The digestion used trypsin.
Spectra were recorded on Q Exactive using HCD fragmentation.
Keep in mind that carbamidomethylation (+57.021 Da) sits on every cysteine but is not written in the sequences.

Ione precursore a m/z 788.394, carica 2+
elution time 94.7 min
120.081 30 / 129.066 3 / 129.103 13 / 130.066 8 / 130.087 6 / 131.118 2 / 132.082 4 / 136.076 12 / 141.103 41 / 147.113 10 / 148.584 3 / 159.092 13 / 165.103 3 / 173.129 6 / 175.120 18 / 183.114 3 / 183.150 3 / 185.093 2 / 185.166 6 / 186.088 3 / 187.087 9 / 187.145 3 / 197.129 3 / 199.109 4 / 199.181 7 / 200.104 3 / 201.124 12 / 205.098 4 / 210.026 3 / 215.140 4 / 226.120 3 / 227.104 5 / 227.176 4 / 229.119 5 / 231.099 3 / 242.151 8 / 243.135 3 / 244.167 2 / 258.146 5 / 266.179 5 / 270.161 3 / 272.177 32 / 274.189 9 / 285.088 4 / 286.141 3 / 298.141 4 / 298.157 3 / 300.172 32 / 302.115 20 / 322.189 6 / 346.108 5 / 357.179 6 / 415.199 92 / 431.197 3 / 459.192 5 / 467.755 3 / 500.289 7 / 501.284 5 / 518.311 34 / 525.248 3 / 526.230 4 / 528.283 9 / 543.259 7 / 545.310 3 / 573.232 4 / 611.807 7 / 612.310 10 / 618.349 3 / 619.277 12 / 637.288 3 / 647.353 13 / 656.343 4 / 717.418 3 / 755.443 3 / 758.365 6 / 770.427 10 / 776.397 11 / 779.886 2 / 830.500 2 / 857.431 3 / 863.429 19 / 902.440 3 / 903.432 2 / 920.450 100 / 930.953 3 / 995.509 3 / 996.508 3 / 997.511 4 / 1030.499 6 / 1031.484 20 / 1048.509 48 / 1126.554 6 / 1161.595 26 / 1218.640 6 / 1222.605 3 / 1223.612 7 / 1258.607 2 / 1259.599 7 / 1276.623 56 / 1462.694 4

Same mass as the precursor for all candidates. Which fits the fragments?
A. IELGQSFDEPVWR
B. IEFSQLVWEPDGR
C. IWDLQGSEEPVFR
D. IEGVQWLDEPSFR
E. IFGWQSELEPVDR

C = IWDLQGSEEPVFR. Matching the b and y ions to the spectrum gives 3 for A, 3 for B, 15 for C, 7 for D and 4 for E.

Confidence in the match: 99%
Ion assignments: imm F at 120.081; imm W at 159.092; y1 at 175.120; internal-QG at 186.088; internal-PV at 197.129; internal-EP-CO at 199.109; internal-DL-CO at 201.124; internal-EP at 227.104; internal-DL at 229.119; internal-LQ at 242.151; a2 at 272.177; b2 at 300.172; internal-WD at 302.115; y2 at 322.189; internal-DLQ at 357.179; b3 at 415.199; a4 at 500.289; y4-NH3 at 501.284; y4 at 518.311; b4 at 528.283; internal-WDLQ at 543.259; y5 at 647.353; b5 at 656.343; y6 at 776.397; p-NH3^2 at 779.886; y7 at 863.429; y8-H2O at 902.440; y8-NH3 at 903.432; y8 at 920.450; y9-H2O at 1030.499; y9-NH3 at 1031.484; y9 at 1048.509; y10 at 1161.595; y11-H2O at 1258.607; y11-NH3 at 1259.599; y11 at 1276.623; y12 at 1462.694